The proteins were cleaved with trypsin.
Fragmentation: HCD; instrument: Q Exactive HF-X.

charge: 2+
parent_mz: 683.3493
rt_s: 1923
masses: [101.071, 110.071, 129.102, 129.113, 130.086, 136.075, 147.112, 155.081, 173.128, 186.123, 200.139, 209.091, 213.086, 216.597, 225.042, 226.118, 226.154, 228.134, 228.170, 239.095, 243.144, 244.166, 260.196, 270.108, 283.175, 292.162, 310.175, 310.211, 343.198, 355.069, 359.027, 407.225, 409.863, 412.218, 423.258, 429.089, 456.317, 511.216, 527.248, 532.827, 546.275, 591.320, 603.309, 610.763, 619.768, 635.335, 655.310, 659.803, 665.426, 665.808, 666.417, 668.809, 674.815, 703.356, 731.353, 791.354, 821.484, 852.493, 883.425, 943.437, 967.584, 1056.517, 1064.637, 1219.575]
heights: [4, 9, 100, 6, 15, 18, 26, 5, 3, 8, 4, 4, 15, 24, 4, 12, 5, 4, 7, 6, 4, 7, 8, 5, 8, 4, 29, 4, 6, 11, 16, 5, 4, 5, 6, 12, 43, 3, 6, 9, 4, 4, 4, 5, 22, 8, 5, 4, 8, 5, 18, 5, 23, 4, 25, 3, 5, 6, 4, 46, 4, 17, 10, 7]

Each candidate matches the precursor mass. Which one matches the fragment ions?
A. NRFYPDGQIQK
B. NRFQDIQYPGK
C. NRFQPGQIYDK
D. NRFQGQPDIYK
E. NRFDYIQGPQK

Choice D (NRFQGQPDIYK). Per candidate, the matched b and y ions number 3 for A, 3 for B, 3 for C, 9 for D and 3 for E.

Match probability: 99%
Peak assignments: [(147.112, "y(1)"), (310.175, "y(2)"), (423.258, "y(3)"), (635.335, "y(5)"), (546.275, "b(4)"), (731.353, "b(6)"), (943.437, "b(8)"), (1056.517, "b(9)"), (1219.575, "b(10)"), (129.102, "y(1)-H2O"), (130.086, "y(1)-NH3"), (292.162, "y(2)-H2O"), (703.356, "a(6)"), (101.071, "Q immonium"), (129.113, "R immonium"), (136.075, "Y immonium")]